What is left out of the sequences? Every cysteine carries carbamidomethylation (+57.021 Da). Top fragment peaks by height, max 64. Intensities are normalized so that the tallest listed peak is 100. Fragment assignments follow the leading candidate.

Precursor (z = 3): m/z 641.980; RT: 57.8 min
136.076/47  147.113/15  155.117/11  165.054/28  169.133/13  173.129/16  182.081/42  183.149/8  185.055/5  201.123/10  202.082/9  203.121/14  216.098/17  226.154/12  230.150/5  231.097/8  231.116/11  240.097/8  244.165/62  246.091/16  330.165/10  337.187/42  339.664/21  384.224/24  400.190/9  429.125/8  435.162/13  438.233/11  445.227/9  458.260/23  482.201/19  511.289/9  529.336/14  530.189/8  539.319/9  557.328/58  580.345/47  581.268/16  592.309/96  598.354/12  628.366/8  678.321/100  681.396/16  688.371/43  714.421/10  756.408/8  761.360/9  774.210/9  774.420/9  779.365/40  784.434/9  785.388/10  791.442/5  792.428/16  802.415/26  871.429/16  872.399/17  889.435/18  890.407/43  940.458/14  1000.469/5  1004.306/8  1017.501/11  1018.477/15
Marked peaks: 147.113 [y1], 244.165 [y2], 482.201 [y4], 581.268 [y5], 678.321 [y6], 339.664 [y6^2], 779.365 [y7], 230.150 [b2], 458.260 [b4], 557.328 [b5], 688.371 [b6], 802.415 [b7], 889.435 [b8], 445.227 [b8^2], 1017.501 [b9], 226.154 [y2-H2O], 384.224 [y4-H3PO4], 580.345 [y6-H3PO4], 681.396 [y7-H3PO4], 761.360 [y7-H2O], 890.407 [y8-NH3], 539.319 [b5-H2O], 785.388 [b7-NH3], 871.429 [b8-H2O], 1000.469 [b9-NH3], 529.336 [a5], 774.420 [a7], 202.082 [int. NS], 203.121 [int. VM-CO], 216.098 [int. SQ], 231.097 [int. TE], 231.116 [int. VM], 246.091 [int. MN], 330.165 [int. TEV], 435.162 [int. PVGT[+79.9663]]
Interpretation: KTEVVMNSQQTPVGT[+79.9663]PK [very strong, 99%]
Chemical formula: C78H135N22O30PS
Theoretical neutral mass: 1922.9173 Da
Bonds covered: 13 of 16
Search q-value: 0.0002

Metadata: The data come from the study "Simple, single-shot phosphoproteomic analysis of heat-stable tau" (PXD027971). Species listed for the study: Macaca mulatta and Rattus norvegicus. Sample details: material: dorsolateral prefrontal cortex; time: 7 years of age; age group: young; extract: heat-stable fraction, TiO2 phosphopeptide enrichment. Digestion enzyme: trypsin. The spectra were recorded on Q Exactive.